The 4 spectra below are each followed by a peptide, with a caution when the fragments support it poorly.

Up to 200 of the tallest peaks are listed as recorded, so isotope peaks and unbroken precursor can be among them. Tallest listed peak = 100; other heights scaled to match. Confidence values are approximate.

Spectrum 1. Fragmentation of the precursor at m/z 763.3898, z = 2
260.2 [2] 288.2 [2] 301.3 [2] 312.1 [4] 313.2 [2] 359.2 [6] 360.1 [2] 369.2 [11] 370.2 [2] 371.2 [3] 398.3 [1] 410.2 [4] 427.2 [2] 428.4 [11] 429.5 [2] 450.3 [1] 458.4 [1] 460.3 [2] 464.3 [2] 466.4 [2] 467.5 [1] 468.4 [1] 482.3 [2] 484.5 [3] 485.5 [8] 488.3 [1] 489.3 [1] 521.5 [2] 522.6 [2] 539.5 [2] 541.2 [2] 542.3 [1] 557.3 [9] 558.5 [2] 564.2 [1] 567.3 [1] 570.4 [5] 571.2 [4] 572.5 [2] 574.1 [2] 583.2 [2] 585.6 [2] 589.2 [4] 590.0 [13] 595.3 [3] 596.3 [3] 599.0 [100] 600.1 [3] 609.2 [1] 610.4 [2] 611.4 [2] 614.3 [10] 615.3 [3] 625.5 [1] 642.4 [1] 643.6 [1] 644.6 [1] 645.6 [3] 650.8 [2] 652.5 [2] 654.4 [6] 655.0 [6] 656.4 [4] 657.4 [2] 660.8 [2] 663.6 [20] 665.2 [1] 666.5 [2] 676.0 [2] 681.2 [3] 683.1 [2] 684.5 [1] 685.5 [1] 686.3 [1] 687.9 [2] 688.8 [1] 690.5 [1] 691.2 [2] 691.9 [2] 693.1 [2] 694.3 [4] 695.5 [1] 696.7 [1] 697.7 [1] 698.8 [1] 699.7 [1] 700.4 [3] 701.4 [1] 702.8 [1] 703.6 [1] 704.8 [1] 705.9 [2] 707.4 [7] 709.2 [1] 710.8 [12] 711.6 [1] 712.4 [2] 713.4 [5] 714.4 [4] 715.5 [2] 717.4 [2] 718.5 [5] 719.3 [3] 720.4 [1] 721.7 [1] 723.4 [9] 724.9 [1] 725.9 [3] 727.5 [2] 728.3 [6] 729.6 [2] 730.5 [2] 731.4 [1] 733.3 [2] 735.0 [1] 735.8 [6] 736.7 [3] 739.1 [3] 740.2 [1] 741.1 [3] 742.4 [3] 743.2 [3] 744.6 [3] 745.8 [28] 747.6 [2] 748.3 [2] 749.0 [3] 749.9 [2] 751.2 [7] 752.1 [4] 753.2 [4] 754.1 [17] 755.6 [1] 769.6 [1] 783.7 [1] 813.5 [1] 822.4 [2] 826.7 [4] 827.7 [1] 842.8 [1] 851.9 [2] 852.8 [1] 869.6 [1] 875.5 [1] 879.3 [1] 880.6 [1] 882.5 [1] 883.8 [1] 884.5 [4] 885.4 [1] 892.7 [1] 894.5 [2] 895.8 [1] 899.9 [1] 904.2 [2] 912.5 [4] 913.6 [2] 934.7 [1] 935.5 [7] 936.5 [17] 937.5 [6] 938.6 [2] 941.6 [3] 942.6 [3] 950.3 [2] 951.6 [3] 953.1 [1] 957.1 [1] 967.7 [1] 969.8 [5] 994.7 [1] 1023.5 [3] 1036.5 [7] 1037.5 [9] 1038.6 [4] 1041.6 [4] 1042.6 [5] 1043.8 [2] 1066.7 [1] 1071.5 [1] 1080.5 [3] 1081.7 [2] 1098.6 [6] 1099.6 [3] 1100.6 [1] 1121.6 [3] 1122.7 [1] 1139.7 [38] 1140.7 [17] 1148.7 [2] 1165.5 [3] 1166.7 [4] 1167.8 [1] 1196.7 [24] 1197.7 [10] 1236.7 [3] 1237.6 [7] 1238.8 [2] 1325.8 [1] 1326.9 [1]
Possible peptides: {"LSEPGTDLVE[+57.0215]PSPK": "uncertain, 45%", "LSE[+57.0215]PGTDLVEPSPK": "outside chance, 10%", "[+57.0215]-LSEPGTDLVEPSPK": "outside chance, 10%", "LSEPGTD[+57.0215]LVEPSPK": "outside chance, 5%"}
Same sequence; the site is what is uncertain.
Fragment annotation, taking the likeliest candidate: 312.1: b3-18 | 428.4: y4 | 429.5: y4 M+1 | 557.3: a6 | 590.0: y11-18^2+ | 596.3: y5-18 | 599.0: y11^2+ | 614.3: y5 | 615.3: y5 M+1 | 663.6: y12^2+ | 700.4: b7 | 701.4: b7 M+1 | 713.4: y6 | 754.1: precursor-18^2+ | 912.5: b9 | 913.6: b9 M+1 | 941.6: y8 | 1042.6: y9 | 1043.8: y9 M+1 | 1080.5: b10-18 | 1098.6: b10 | 1196.7: y11 | 1197.7: y11 M+1

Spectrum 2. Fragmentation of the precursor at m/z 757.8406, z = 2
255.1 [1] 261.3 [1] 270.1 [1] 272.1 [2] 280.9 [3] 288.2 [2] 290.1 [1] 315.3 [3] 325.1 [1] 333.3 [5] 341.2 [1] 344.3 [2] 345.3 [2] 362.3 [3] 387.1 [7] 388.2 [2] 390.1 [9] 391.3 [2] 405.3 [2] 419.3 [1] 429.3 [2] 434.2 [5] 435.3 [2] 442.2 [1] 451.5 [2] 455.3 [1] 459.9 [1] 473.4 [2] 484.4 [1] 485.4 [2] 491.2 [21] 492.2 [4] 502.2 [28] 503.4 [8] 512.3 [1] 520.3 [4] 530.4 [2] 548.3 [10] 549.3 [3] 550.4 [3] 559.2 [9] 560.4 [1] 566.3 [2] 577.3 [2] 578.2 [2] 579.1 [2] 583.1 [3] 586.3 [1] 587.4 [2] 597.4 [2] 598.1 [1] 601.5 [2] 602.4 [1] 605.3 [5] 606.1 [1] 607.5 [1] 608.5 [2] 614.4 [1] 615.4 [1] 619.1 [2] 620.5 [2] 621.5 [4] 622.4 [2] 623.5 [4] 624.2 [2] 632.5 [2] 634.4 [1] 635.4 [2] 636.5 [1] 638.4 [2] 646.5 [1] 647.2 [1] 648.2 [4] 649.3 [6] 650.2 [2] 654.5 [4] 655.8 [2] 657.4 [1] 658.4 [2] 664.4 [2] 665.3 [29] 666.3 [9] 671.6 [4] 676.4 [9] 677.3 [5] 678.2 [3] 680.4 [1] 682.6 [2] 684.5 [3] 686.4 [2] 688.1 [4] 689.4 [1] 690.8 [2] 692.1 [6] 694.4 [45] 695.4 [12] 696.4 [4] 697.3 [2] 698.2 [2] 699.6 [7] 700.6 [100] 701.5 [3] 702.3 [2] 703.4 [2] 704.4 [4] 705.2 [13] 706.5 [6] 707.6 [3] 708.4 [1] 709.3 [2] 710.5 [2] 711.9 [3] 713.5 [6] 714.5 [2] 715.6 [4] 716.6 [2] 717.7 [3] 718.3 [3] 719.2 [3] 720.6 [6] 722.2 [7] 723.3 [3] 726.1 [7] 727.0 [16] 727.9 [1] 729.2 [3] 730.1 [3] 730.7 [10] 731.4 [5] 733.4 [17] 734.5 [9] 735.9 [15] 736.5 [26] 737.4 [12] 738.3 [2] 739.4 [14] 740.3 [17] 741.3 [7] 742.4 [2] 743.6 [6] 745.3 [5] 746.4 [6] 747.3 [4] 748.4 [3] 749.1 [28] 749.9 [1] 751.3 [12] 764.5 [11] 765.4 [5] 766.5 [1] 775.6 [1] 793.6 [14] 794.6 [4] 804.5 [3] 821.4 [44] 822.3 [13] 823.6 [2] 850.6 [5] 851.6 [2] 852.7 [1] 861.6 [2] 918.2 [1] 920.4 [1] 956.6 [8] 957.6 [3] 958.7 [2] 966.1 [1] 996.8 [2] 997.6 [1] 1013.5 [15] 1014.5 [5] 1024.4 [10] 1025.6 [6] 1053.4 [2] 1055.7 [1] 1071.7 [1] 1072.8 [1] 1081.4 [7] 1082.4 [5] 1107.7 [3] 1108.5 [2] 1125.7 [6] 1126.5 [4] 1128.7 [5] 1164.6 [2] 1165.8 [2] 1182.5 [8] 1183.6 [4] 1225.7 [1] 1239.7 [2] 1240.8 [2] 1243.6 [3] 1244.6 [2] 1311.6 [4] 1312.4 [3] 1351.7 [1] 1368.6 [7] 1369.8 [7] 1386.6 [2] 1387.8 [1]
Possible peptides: no confident match

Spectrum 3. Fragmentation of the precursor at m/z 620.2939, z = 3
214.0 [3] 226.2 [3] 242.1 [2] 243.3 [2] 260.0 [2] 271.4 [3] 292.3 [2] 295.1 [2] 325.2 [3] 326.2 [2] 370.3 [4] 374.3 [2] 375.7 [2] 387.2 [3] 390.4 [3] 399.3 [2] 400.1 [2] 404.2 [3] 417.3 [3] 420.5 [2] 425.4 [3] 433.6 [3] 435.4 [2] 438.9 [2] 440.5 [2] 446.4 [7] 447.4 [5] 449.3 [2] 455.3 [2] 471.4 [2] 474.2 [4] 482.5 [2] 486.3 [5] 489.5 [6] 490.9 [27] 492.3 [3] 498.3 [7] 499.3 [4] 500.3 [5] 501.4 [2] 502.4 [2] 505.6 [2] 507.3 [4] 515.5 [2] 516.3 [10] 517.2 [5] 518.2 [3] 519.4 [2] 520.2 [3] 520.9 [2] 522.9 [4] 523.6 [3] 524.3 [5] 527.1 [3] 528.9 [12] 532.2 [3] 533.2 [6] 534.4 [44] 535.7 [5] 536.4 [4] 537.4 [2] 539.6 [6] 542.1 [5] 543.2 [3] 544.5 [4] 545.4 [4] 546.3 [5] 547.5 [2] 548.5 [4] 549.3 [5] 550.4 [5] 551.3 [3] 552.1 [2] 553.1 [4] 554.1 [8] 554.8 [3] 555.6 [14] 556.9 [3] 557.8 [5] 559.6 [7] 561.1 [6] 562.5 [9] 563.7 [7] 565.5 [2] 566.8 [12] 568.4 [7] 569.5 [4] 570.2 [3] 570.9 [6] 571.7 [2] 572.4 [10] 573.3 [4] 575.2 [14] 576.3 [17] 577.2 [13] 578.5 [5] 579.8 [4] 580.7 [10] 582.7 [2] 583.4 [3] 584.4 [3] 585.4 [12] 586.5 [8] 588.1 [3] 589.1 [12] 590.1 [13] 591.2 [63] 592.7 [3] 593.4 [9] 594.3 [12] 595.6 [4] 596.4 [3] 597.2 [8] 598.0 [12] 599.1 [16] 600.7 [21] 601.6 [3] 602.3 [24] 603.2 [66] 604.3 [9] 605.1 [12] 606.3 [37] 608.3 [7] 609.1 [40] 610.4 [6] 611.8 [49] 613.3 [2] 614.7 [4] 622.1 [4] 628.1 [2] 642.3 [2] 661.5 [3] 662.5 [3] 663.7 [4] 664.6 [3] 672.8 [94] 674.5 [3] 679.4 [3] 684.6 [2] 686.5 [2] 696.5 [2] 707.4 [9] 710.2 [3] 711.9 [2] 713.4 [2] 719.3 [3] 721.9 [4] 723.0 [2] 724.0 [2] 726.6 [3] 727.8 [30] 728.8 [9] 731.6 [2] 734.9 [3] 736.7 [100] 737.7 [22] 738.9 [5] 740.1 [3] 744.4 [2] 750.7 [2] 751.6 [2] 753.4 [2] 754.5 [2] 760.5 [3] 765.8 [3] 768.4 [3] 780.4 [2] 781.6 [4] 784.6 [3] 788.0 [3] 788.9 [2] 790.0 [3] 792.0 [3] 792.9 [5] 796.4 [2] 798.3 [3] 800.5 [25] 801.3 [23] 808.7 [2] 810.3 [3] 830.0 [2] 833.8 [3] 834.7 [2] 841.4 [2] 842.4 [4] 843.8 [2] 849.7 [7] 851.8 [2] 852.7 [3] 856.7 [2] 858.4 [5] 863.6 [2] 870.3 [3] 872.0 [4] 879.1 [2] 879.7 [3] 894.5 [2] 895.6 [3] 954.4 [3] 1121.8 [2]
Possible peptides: {"[+57.0215]-SDKQYAENYTRPSSR": "uncertain, 60%", "SD[+57.0215]KQYAENYTRPSSR": "outside chance, 20%"}
Same sequence; the site is what is uncertain.
Fragment annotation, taking the likeliest candidate: 490.9: y8^2+ | 516.3: b4 | 534.4: y13^3+ | 555.6: y9^2+ | 562.5: b14^3+ | 572.4: y14^3+ | 585.4: y5-17 | 591.2: y10^2+ | 602.3: y5 | 672.8: y11^2+ | 679.4: b5 | 707.4: b11^2+ | 736.7: y12^2+ | 800.5: y13^2+

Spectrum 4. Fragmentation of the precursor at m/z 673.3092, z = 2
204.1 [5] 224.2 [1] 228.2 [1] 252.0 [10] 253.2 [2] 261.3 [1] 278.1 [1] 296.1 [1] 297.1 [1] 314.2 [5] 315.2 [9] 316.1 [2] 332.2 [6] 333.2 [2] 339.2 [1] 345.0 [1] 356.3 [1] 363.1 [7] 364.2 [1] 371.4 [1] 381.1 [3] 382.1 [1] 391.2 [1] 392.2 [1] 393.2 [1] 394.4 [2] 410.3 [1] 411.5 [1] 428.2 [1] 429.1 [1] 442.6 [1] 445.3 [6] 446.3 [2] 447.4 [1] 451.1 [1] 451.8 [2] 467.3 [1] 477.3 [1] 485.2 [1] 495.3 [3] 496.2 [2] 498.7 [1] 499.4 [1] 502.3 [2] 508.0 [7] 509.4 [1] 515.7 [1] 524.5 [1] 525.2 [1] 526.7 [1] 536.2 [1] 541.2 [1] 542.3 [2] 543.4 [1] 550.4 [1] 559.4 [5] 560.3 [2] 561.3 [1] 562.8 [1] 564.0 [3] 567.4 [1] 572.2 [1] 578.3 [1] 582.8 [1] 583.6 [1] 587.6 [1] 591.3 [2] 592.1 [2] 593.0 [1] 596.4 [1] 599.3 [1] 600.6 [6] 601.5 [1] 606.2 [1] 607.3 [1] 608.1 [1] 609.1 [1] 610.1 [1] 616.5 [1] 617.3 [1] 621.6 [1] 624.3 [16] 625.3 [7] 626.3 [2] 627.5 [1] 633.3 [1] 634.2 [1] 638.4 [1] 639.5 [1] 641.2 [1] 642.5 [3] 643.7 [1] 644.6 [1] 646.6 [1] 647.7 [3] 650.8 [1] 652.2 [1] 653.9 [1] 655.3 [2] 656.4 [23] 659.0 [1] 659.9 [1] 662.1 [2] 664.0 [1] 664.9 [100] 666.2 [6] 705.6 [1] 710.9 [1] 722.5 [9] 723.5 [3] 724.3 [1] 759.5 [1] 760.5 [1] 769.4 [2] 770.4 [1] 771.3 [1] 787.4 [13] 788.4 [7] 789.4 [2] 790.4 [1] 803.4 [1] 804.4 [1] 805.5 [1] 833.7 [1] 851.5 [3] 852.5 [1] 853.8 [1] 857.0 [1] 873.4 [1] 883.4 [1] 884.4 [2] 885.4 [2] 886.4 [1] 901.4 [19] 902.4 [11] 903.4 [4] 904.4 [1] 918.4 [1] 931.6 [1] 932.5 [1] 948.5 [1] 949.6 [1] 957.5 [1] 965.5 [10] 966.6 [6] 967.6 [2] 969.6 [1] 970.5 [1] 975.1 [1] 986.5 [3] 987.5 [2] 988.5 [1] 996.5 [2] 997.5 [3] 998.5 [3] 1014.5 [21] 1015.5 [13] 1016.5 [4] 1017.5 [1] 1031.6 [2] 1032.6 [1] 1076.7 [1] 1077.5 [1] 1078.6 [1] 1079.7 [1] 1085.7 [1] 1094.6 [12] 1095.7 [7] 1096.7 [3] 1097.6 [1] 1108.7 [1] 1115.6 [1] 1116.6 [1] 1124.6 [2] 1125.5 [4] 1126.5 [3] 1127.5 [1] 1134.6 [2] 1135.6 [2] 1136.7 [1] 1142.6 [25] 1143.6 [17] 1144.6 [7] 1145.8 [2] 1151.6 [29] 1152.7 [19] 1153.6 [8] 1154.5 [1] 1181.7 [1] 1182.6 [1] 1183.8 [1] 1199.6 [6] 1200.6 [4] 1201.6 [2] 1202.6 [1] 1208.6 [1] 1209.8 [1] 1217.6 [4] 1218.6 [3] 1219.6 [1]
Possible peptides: {"H[+57.0215]GENEYNLQGK": "uncertain, 45%", "[+57.0215]-HGENEYNLQGK": "uncertain, 40%"}
Same sequence; the site is what is uncertain.
Fragment annotation, taking the likeliest candidate: 252.0: b2 | 314.2: y3-18 | 315.2: y3-17 | 332.2: y3 | 381.1: b3 | 445.3: y4 | 446.3: y4 M+1 | 495.3: b4 | 559.4: y5 | 560.3: y5 M+1 | 624.3: b5 | 625.3: b5 M+1 | 722.5: y6 | 723.5: y6 M+1 | 787.4: b6 | 788.4: b6 M+1 | 851.5: y7 | 852.5: y7 M+1 | 884.4: b7-17 | 901.4: b7 | 902.4: b7 M+1 | 965.5: y8 | 966.6: y8 M+1 | 986.5: a8 | 996.5: b8-18 | 997.5: b8-17 | 1014.5: b8 | 1015.5: b8 M+1 | 1094.6: y9 | 1095.7: y9 M+1 | 1125.5: b9-17 | 1126.5: b9-17 M+1 | 1134.6: y10-17 | 1135.6: y10-17 M+1 | 1142.6: b9 | 1143.6: b9 M+1 | 1151.6: y10 | 1152.7: y10 M+1 | 1199.6: b10 | 1200.6: b10 M+1

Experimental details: The sample was obtained from Mus musculus. Digestion enzyme: trypsin. Instrument: LTQ Orbitrap. Expect fragment mass errors of up to 0.5 m/z.